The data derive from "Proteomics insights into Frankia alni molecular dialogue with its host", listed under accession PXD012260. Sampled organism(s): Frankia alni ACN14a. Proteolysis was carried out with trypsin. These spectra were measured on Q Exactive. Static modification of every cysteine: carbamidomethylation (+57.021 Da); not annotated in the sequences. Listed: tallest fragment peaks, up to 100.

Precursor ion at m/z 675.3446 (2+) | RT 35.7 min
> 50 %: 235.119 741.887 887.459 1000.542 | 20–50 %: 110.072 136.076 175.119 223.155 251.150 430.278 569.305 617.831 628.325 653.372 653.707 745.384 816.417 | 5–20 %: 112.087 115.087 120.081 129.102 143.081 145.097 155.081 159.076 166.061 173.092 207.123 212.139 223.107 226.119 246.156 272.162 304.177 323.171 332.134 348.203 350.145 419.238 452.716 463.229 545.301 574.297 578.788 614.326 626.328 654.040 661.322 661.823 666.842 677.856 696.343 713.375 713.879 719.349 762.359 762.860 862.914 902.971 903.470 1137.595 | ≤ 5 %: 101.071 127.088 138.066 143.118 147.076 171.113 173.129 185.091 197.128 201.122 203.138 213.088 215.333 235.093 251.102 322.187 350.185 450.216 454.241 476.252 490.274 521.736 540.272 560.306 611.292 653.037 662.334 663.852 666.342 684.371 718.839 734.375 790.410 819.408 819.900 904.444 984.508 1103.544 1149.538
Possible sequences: {"DPHLAAAEDALAR": "99%"}
Mods: none | Molecular formula: C57H92N18O20 | Theoretical neutral mass: 1348.6735 Da | Intensity explained: 38% | Protein match: Thioredoxin (FRAAL5903, Q0RDE1) | Protein's organism: Frankia alni | Residues the ladder does not order: A7-E8, A10-L11
Interpreted peaks:
110.07 Imm-H
112.09 Imm-R-NH3
175.12 y1
185.09 a2
213.09 b2
246.16 y2
322.19 int HLA
332.13 b3-H2O
348.20 int PHL
350.15 b3
419.24 int PHLA
430.28 y4
463.23 b4
490.27 int PHLAA
545.30 y5
560.31 y11-H2O^2+
569.31 y11^2+
617.83 y12^2+
666.34 prec-H2O^2+
745.38 y7
816.42 y8
887.46 y9
1000.54 y10
1137.60 y11